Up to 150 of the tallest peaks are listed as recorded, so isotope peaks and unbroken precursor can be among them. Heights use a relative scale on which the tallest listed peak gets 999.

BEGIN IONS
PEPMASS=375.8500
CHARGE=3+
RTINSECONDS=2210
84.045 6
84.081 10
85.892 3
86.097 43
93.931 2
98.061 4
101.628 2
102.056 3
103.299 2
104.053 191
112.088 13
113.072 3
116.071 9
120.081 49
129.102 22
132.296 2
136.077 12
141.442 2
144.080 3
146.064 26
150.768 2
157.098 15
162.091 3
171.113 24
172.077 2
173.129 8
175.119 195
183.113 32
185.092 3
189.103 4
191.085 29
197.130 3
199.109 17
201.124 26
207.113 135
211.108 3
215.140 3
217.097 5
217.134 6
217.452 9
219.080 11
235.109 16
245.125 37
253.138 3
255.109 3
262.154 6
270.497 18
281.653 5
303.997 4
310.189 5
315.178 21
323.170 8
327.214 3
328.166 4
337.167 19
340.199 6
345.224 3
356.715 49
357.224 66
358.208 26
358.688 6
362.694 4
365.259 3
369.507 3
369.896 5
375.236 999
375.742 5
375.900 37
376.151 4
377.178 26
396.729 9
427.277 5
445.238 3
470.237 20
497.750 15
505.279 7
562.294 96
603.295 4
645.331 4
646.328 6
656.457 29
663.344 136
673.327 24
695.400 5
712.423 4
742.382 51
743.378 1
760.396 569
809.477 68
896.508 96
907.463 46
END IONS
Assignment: MSFPTGKSDR
How sure: high
Molecular formula: C47H76N14O16S
Monoisotopic mass: 1124.5284 Da
Precursor mass error: -0.2 ppm
Bond coverage: 7 of 9
Organism: Homo sapiens
Observed mass: 1124.528 Da
Marked peaks:
84.081,immonium K-NH3
104.053,immonium M
112.088,immonium R-NH3
120.081,immonium F
171.113,internal-PT-CO
175.119,y1
191.085,a2
199.109,internal-PT
207.113,internal-SF-CO
217.097,internal-SF-H2O
219.080,b2
235.109,internal-SF
253.138,y4++
281.653,y5++
323.170,y6-H2O++
497.750,y9++
562.294,y5
645.331,y6-H2O
663.344,y6
742.382,y7-H2O
760.396,y7
907.463,y8

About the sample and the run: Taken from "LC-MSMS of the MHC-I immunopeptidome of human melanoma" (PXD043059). The sample originates from Homo sapiens. Tissue or cell lysis in CHAPS buffer, MHC I immunoprecipitation with W6/32 antibody beads, acid elution, C18 stage-tip peptide isolation; nanoLC-MS/MS on Orbitrap (Q Exactive HF / HF-X), positive mode, data-dependent acquisition. Experimental condition: extract: MHC class I immunoprecipitated peptides. The peptides were measured without protease digestion.